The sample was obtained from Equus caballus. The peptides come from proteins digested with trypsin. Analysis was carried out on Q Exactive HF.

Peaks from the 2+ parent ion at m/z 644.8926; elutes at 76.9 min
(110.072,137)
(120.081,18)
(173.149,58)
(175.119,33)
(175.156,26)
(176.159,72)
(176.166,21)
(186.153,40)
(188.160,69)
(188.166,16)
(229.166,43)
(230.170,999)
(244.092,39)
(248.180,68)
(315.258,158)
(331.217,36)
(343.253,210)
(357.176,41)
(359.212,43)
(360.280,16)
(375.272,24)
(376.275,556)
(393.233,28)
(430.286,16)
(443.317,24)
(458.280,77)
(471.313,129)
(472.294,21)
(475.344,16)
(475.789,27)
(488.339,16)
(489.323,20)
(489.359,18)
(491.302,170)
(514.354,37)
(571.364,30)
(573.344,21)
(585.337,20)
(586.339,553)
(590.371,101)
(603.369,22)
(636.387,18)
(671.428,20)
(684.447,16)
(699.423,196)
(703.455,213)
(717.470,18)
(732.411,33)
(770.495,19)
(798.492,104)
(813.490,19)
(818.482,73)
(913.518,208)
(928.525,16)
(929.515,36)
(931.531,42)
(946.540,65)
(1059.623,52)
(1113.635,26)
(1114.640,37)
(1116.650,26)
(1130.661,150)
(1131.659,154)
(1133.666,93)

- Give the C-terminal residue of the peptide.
  Lysine, i.e. K.

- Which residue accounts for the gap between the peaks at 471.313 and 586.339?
  Spacing 115.026 -> aspartate (D), residue mass 115.027.

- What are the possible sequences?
  [TMT6plex]-LQDLVDK[TMT6plex]
Probability: 0.99

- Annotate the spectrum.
  230.170 cleaved tag; 244.092 int(QD); 315.258 a1; 343.253 b1; 357.176 int(QDL); 376.275 y1; 443.317 a2; 471.313 b2; 491.302 y2; 573.344 y3-NH3; 586.339 b3; 590.371 y3; 636.387 precursor-NH3²⁺; 671.428 a4; 699.423 b4; 703.455 y4; 770.495 a5; 798.492 b5; 818.482 y5; 913.518 b6; 928.525 y6-H2O; 929.515 y6-NH3; 946.540 y6

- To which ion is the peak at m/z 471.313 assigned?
  The annotation at m/z 471.313 is b2, which stands for the first 2 residues (LQ), charge 1+.